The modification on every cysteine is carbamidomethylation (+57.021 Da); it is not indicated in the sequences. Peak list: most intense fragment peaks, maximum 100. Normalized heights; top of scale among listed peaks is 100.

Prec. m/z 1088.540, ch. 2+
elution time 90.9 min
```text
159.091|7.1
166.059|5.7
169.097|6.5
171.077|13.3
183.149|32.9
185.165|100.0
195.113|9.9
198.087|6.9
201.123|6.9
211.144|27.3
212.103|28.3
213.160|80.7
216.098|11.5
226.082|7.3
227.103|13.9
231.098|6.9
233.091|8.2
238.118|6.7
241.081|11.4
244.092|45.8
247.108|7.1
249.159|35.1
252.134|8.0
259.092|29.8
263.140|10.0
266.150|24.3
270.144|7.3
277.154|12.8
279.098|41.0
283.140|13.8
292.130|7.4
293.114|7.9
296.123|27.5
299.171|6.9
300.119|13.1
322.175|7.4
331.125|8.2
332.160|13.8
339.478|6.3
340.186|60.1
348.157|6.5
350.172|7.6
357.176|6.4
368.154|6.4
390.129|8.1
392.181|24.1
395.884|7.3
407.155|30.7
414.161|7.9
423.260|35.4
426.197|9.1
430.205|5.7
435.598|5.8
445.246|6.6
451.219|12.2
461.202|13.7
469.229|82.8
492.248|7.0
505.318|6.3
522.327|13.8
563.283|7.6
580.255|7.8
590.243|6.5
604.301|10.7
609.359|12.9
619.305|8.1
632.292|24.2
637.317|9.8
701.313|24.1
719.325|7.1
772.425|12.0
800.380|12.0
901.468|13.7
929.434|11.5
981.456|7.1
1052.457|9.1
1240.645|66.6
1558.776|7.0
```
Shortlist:
* VLYDQSTEPLEEYSVYLK (good, 90%)
Matched intensity: 45%
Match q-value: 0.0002
Source protein: Dolichyl-diphosphooligosaccharide--protein glycosyltransferase subunit WBP1 (WBP1, P33767)
Location: 28-45
Precursor neutral mass: 2175.065 Da
Peptide ends: one end was not made by the enzyme
Order not fixed by the main ion series: V1-L2, Y3-Q5, S6-E8, P9-E11, Y16-K18
Peak identities:
185.165 a2
213.160 b2
322.175 internal EPL-H2O
331.125 internal DQS
332.160 internal YSV-H2O
340.186 internal EPL
350.172 internal YSV
392.181 internal LYD
407.155 internal YDQ
423.260 y3
469.229 internal EPLE
522.327 y4
609.359 y5
619.305 b5
632.292 internal PLEEY
719.325 internal PLEEYS
772.425 y6
901.468 y7
1240.645 y10

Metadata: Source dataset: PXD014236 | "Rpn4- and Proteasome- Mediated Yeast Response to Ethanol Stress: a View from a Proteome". Sample species: Saccharomyces cerevisiae. The digesting enzyme was trypsin. Analysis was carried out on Q Exactive HF.